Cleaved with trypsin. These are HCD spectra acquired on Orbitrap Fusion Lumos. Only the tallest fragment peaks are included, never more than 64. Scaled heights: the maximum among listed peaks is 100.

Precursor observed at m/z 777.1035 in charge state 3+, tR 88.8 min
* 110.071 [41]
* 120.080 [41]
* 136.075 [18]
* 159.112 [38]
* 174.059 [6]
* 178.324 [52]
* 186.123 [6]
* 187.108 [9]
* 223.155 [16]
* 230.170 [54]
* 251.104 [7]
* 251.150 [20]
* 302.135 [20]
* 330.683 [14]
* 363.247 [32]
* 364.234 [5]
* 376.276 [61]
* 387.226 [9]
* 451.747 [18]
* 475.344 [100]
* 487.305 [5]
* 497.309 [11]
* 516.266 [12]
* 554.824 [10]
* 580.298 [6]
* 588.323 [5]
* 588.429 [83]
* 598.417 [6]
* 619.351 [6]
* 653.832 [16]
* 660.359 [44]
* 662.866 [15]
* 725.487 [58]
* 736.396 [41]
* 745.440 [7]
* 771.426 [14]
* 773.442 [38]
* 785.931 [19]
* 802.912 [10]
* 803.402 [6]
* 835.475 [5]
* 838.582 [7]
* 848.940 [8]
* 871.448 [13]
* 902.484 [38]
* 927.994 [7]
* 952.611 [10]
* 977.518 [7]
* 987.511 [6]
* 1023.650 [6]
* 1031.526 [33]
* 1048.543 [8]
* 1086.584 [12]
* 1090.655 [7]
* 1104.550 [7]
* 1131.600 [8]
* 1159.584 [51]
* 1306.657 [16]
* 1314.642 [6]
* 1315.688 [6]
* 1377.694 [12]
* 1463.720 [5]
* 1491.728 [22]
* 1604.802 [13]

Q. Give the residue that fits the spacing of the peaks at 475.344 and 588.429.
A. A difference of 113.085 is observed; it matches leucine or isoleucine (L/I), residue mass 113.084.

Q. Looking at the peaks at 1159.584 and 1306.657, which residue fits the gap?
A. The spacing of 147.073 matches phenylalanine (F), whose residue mass is 147.068.

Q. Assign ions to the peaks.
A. 110.07 [imm(H)], 120.08 [imm(F)], 174.06 [b1], 223.16 [internal LH-CO], 230.17 [whole tag], 251.15 [internal LH], 330.68 [b3^2+], 363.25 [y4^2+], 364.23 [internal LHI], 376.28 [y1], 387.23 [b4^2+], 451.75 [b5^2+], 475.34 [y2], 487.31 [internal EK(+229.16)], 516.27 [b6^2+], 580.30 [b7^2+], 588.43 [y3], 653.83 [b8^2+], 660.36 [b3], 725.49 [y4], 771.43 [parent-NH3^3+], 773.44 [b4], 802.91 [b11^2+], 835.48 [y12^2+], 871.45 [b12^2+], 902.48 [b5], 927.99 [b13^2+], 952.61 [y6], 977.52 [b14^2+], 1023.65 [y7], 1031.53 [b6], 1131.60 [a7], 1159.58 [b7], 1306.66 [b8], 1377.69 [b9], 1491.73 [b10]

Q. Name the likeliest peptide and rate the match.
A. (+42.01)-MEK(+229.16)IEEQFANLHIVK(+229.16)
Conf.: near certain
Other contenders: -

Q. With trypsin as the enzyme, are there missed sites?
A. 1 altogether: after K3.